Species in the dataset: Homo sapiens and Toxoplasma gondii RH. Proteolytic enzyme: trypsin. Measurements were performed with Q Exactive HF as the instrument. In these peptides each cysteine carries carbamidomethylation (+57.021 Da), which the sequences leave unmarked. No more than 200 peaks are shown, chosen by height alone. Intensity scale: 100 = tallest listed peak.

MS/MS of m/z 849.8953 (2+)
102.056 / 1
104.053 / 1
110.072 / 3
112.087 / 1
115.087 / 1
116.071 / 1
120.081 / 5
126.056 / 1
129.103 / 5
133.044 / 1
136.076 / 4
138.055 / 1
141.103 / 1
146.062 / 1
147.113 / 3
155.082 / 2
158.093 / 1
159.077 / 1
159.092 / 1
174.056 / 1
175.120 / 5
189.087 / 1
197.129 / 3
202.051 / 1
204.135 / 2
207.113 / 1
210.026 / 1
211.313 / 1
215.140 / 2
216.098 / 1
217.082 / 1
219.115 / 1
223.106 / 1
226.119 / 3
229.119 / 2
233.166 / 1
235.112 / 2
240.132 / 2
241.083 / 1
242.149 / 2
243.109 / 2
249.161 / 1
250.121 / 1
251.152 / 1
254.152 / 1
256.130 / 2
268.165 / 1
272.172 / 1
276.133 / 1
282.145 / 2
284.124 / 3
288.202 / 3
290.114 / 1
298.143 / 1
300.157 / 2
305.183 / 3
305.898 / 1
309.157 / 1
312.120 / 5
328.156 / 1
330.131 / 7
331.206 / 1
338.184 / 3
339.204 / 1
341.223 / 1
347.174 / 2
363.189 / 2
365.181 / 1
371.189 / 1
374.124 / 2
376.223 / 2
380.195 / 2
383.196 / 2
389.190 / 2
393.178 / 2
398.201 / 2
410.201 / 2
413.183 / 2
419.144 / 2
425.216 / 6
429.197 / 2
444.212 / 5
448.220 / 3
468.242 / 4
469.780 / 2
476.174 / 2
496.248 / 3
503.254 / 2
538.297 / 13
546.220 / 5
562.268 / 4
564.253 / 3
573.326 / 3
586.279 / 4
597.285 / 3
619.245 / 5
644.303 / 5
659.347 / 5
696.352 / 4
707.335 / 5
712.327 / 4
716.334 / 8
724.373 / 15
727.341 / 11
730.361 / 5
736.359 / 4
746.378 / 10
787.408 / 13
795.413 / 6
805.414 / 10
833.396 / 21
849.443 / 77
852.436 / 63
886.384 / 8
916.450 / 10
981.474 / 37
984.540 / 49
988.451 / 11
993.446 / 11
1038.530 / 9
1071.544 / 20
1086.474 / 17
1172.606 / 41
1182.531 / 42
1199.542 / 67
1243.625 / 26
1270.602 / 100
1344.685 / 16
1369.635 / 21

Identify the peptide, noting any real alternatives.
#1 EAEVAW(+31.99)EGAWLSYR (90%)

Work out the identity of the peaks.
175.120 y(1), 338.184 y(2), 425.216 y(3), 538.297 y(4), 724.373 y(5), 795.413 y(6), 852.436 y(7), 981.474 y(8), 1199.542 y(9), 1270.602 y(10), 1369.635 y(11), 330.131 b(3), 429.197 b(4), 158.093 y(1)-NH3, 1182.531 y(9)-NH3, 312.120 b(3)-H2O, 102.056 a(1), 229.119 EV internal, 282.145 AEV-H2O internal, 290.114 AW(+31.99) internal, 300.157 AEV internal, 371.189 AEVA internal, 476.174 AW(+31.99)EG internal, 112.087 R-NH3 immonium, 136.076 Y immonium, 159.092 W immonium

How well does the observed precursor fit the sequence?
The deviation from the calculated m/z of 849.8916 is +4.4 ppm.

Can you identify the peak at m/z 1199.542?
The peak at m/z 1199.542 is assigned to y(9), which represents the last 9 residues (WEGAWLSYR), charge 1+.

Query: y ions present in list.
y1, y2, y3, y4, y5, y6, y7, y8, y9, y10 and y11.